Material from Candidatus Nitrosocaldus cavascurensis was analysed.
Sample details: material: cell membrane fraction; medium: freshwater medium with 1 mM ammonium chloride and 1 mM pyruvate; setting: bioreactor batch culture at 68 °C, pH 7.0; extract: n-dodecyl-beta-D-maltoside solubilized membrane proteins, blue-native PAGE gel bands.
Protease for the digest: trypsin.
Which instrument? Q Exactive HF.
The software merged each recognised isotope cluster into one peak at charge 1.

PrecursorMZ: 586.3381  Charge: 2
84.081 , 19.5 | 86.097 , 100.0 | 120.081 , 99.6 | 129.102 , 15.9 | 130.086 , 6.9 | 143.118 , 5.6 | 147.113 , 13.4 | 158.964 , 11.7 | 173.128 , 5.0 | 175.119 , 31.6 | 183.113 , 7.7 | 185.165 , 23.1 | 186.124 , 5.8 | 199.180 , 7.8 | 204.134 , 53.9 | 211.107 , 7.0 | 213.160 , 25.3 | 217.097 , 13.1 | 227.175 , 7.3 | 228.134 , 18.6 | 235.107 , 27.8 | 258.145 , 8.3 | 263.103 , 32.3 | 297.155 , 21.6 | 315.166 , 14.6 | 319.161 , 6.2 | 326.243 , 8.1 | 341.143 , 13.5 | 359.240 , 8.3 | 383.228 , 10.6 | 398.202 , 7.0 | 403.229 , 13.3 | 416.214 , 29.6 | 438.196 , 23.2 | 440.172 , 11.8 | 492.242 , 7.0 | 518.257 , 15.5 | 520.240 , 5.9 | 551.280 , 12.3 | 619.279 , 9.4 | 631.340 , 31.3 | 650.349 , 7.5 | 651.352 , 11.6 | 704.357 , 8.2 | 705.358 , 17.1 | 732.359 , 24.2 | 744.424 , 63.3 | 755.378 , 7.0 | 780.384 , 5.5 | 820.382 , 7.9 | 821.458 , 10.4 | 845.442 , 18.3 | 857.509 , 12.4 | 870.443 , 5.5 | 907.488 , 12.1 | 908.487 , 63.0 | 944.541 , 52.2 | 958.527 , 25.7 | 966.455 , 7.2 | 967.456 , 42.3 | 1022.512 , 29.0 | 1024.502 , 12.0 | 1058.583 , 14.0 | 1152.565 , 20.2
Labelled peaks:
ion	m/z
Imm-L/I	86.097
y1	175.119
b2-NH3	211.107
b2	228.134
b3-H2O	297.155
b3	315.166
y3	403.229
y4	518.257
y5	631.340
y6	744.424
y7	857.509
y8	944.541
y9	1058.583
Peptide matches: {"INSILIDVER": "99%"}
Molecular formula: C51H90N14O17; Theoretical neutral mass: 1170.6608 Da; Precursor error: +0.7 ppm; Matched intensity: 31%; Backbone bonds with an ion: 8 of 9; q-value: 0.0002; Protein: Uncharacterized protein (NCAV_0371, A0A2K5APK4); Position in protein: 194-203; Species: Candidatus Nitrosocaldus; Observed mass: 1170.662 Da; Residues whose order the peaks leave open: V8-E9